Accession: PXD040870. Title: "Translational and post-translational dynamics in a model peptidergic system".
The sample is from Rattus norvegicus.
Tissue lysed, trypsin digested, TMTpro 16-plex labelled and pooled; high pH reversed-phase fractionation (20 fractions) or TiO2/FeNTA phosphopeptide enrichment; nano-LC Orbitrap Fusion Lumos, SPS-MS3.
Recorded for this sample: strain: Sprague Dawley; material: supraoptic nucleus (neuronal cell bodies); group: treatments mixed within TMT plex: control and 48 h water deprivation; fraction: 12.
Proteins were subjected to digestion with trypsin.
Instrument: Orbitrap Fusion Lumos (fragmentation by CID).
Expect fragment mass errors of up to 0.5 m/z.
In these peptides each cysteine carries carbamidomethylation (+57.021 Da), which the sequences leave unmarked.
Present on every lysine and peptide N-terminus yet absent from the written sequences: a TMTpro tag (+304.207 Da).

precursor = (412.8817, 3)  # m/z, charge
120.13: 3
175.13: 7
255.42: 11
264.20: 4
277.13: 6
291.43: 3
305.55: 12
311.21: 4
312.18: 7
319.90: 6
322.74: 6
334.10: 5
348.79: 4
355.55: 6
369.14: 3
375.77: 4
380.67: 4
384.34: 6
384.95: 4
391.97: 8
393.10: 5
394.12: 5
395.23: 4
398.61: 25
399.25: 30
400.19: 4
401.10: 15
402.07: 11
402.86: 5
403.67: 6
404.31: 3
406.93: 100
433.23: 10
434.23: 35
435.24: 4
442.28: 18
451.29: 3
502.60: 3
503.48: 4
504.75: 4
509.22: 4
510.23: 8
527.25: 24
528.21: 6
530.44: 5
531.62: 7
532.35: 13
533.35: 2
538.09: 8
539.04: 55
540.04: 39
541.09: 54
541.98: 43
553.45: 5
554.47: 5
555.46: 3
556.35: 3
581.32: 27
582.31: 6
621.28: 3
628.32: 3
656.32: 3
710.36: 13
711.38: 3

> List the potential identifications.
#1 EFEQSHR - 0.99

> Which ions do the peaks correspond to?
175.13 (y1), 312.18 (y2), 399.25 (y3), 527.25 (y4), 264.20 (y4(2+)), 656.32 (y5), 434.23 (b1), 581.32 (b2), 710.36 (b3), 406.93 (parent-18(3+)), 120.13 (immonium F), 400.19 (y3 iso1), 435.24 (b1 iso1), 528.21 (y4 iso1), 582.31 (b2 iso1), 711.38 (b3 iso1)

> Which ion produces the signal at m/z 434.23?
m/z: 434.23 | Ion: b1 | Description: the first residue (E), charge 1+

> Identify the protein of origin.
GRIP and coiled-coil domain-containing protein 2 (Gcc2, D3ZZL9), residues 118 to 124.

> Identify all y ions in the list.
y1, y2, y3, y4 and y5.